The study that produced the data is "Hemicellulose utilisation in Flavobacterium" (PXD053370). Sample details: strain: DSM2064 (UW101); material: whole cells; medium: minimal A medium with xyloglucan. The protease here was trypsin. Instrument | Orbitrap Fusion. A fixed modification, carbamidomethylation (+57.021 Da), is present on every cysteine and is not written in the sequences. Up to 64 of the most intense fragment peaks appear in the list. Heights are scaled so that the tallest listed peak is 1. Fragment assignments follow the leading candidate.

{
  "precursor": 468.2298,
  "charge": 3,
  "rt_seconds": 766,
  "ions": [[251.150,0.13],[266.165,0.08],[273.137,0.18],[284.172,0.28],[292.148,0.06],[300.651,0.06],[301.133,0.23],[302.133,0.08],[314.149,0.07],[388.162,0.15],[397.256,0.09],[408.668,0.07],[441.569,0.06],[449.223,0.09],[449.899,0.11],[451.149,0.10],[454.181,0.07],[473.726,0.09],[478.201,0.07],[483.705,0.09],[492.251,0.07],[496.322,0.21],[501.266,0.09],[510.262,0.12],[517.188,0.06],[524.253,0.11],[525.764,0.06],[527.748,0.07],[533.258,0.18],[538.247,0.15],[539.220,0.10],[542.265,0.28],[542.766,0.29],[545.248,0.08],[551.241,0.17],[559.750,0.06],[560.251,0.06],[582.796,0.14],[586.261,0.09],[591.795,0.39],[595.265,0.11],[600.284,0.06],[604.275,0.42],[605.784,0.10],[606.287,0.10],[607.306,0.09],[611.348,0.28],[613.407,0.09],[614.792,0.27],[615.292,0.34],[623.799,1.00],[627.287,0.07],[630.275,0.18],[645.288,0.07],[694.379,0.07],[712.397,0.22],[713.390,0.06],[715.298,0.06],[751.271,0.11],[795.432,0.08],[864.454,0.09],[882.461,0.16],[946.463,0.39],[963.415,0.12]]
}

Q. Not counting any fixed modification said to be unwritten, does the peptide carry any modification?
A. Yes, oxidation on M6.

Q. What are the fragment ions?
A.
y10++	623.799
y8	946.463
y10-CH4SO++	591.795
y10-NH3++	615.292
y9++ M+1	542.766
y9++	542.265
y5	611.348
y2	284.172
y10-H2O++	614.792
y6	712.397
y4	496.322
y9-H2O++	533.258
y8-CH4SO	882.461
int. YHS	388.162
y9-CH4SO++	510.262
int. SM[+15.9949]TD	451.149
y11+++	449.223
y3	397.256
y7-CH4SO	795.432
b8++	454.181
b6-CH4SO	627.287
y6-H2O	694.379
b10++	560.251

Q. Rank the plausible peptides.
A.
1) GVYHSM[+15.9949]TDVIHK | almost certain